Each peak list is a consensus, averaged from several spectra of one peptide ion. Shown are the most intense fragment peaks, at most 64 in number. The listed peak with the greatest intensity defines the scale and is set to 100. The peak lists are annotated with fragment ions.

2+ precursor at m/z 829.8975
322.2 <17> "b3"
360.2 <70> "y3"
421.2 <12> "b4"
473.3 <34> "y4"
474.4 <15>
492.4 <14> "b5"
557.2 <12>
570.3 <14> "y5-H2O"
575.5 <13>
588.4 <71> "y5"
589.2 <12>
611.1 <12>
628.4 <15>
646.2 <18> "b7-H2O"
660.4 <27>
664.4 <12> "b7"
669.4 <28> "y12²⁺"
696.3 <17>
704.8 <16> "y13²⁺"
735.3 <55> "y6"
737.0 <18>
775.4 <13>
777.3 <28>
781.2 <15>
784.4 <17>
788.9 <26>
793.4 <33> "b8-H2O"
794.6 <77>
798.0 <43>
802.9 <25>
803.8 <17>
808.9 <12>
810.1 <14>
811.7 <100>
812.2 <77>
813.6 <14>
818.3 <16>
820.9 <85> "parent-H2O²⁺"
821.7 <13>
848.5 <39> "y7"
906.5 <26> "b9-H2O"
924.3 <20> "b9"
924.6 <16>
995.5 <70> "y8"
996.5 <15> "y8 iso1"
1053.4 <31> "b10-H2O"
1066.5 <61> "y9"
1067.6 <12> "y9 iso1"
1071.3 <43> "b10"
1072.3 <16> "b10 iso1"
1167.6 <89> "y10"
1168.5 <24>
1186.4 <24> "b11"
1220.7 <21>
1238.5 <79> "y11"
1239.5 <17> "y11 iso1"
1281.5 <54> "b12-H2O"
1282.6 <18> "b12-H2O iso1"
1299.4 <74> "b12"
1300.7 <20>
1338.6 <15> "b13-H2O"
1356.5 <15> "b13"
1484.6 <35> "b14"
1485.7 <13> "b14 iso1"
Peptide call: SYAVATAM(ox)LM(ox)DLGQR
Confidence: almost certain, 99%
Close rivals: -
Modifications: oxidation on M8 and oxidation on M10
Calculated monoisotopic mass: 1657.7804 Da
Intensity explained: 63%
Source protein: Probable GTP cyclohydrolase-2 (rib1, Q9P7M9)
Taxon: Schizosaccharomyces pombe

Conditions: The sample material stems from Schizosaccharomyces pombe. The experiment used CID for fragmentation. The fragment scans are low resolution (about ±0.5 m/z).